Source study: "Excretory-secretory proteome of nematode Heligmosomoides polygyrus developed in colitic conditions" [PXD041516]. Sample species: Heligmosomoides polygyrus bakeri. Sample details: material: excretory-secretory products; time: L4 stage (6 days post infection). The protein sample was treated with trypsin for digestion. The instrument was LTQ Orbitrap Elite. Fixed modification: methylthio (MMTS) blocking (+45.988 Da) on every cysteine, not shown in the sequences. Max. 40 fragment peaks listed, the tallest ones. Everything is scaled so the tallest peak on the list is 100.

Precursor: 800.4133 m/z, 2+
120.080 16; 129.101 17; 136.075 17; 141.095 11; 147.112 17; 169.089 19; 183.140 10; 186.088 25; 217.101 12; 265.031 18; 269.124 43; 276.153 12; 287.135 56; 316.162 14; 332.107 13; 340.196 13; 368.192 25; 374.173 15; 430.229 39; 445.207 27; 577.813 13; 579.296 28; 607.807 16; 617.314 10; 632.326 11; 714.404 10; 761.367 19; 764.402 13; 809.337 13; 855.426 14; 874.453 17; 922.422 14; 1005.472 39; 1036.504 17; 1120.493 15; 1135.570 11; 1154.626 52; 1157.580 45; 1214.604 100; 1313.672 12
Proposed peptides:
  ANTVGPWLENELEK (confidence 90%)
PTMs: none | Elemental formula: C71H110N18O24 | Monoisotopic mass: 1598.7940 Da | Matched intensity: 50% | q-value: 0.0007 | Precursor neutral mass: 1598.812 Da
Ions assigned: 1214.604: y10+, 287.135: b3+, 1157.580: y9+, 269.124: b3-H2O+, 579.296: y9++, 368.192: b4-H2O+, 186.088: b2+, 761.367: y6+, 147.112: y1+, 129.101: y1-H2O+, 874.453: y7+, 607.807: y10++, 1313.672: y11+, 276.153: y2+, 632.326: y5+